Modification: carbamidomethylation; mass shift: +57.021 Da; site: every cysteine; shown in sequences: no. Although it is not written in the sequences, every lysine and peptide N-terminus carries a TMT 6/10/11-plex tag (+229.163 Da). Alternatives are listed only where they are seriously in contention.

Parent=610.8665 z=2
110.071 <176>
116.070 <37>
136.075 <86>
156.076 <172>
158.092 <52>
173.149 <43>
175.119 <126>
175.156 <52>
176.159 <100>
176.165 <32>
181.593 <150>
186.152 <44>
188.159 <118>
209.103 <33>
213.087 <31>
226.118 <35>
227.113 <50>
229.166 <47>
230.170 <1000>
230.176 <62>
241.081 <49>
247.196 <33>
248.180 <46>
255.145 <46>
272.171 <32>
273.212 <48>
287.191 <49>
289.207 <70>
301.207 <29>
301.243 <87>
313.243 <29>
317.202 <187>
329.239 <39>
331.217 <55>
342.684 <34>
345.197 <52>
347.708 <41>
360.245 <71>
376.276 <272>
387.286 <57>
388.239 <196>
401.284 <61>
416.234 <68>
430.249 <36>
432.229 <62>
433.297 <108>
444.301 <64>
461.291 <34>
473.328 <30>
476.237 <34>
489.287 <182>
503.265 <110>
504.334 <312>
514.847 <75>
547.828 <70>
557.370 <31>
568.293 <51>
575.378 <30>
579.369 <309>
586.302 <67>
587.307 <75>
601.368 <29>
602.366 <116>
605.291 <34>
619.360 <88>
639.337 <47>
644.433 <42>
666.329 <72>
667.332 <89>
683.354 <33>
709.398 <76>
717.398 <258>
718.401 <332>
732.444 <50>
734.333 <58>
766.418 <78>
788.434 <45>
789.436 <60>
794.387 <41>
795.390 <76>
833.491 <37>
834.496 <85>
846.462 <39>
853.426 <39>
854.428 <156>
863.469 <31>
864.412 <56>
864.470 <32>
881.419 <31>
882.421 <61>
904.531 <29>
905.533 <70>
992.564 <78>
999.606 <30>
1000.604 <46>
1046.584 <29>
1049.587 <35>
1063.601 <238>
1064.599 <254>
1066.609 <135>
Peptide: SATLDAGK
Confidence in the match: 0.99
Modified residues: only the fixed ones
Chemical formula: C47[13C]8H95N11[15N]2O17
Calculated mass: 1219.7178 Da
Precursor mass error: +0.5 ppm
Matched intensity: 34%
Bond coverage: 7 of 7
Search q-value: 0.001
Specificity: one end was not made by the enzyme
Residues the ladder does not order: none
Peak identities: 230.170: whole tag, 504.334: y_3, 376.276: y_1, 717.398: b_5, 388.239: b_2, 317.202: b_1, 489.287: b_3, 602.366: b_4, 433.297: y_2, 619.360: y_4, 360.245: a_2, 289.207: a_1, 732.444: y_5, 788.434: b_6, 833.491: y_6, 461.291: a_3, 904.531: y_7

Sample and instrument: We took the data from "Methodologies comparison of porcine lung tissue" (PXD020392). The sample material stems from Sus scrofa domesticus. Conditions of this sample: material: lung tissue; tmt mix: control and hydrogen sulfide inhalation lung samples; fraction: fraction 4. Enzyme: trypsin. Mass spectrometer: Orbitrap Fusion Lumos. Fragmentation method: HCD.